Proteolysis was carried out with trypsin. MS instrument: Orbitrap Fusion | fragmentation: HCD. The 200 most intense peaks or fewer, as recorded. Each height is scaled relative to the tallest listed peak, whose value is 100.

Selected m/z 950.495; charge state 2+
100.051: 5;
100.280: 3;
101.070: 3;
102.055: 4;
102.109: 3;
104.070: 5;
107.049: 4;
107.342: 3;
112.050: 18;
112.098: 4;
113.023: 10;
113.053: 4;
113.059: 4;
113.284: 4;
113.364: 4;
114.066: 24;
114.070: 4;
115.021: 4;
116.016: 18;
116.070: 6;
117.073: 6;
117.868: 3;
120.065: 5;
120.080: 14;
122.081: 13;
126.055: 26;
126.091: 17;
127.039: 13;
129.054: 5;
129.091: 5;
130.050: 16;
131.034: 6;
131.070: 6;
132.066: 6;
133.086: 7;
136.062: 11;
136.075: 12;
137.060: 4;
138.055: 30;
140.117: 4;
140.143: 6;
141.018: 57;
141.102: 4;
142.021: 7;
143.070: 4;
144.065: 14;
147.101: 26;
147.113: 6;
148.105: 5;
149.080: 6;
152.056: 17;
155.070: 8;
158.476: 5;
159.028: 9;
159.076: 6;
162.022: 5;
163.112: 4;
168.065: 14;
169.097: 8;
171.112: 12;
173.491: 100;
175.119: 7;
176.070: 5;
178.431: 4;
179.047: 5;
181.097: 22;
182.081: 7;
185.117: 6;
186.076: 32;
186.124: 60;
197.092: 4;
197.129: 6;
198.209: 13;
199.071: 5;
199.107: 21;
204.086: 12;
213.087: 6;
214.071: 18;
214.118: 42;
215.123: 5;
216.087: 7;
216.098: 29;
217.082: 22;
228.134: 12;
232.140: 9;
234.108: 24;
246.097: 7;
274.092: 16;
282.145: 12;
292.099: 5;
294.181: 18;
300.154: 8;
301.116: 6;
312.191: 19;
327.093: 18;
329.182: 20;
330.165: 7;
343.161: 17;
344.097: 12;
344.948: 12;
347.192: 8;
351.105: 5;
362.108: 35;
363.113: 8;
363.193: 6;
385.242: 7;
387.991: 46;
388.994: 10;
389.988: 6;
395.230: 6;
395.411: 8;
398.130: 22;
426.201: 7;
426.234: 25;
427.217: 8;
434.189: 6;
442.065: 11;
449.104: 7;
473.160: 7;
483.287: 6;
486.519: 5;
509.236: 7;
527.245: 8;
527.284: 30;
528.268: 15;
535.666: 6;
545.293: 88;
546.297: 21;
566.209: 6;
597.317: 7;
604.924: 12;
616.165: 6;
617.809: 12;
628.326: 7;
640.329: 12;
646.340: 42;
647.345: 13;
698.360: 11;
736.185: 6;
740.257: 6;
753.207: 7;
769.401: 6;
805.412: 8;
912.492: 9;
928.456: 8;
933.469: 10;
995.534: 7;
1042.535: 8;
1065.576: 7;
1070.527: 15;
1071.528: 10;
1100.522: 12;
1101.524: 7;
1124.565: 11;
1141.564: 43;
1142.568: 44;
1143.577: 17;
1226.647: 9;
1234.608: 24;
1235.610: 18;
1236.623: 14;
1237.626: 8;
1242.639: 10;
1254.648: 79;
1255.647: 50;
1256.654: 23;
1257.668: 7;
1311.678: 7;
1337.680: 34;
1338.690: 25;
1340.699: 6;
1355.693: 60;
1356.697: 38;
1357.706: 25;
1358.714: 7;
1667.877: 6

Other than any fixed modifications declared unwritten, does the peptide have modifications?
No, none.

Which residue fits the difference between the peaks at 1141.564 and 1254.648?
Observed difference: 113.084. Matching residue: leucine or isoleucine (L/I). Residue mass: 113.084.

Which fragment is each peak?
y1 +T 120.065
y2 +N 234.108
y3 +L 347.192
y5 +PT 545.293
y6 +T 646.340
y11 1242.639
b2 +NV 214.118
b3 +E 343.161
b7 805.412
b8 +Q 933.469
b9 +H 1070.527
b10 +A 1141.564
b11 +I 1254.648
b12 +T 1355.693
y1-H2O 102.055
y2-H2O 216.098
y2-NH3 217.082
y3-H2O 329.182
y3-NH3 330.165
y5-H2O 527.284
y5-NH3 528.268
y6-H2O 628.326
b2-NH3 197.092
b4-H2O 426.201
b5-H2O 527.245
b6-H2O 640.329
b12-H2O 1337.680
a2 186.124
a9 1042.535
a11 1226.647
internal TPT-H2O 282.145
internal ITP-H2O 294.181
internal TPT 300.154
internal ITP 312.191
internal PTLN 426.234
immonium Q 101.070
immonium F 120.080
b2 isotope 215.123
y5 isotope 546.297
y6 isotope 647.345
b9 isotope 1071.528
b10 isotope 1142.568
b10 2nd isotope 1143.577
b11 isotope 1255.647
b11 2nd isotope 1256.654
b11 3rd isotope 1257.668
b12-H2O isotope 1338.690
b12 isotope 1356.697
b12 2nd isotope 1357.706
b12 3rd isotope 1358.714

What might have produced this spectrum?
NVETTLFQHAITPTLNT (prob. 0.99)

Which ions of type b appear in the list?
b2, b3, b7, b8, b9, b10, b11 and b12.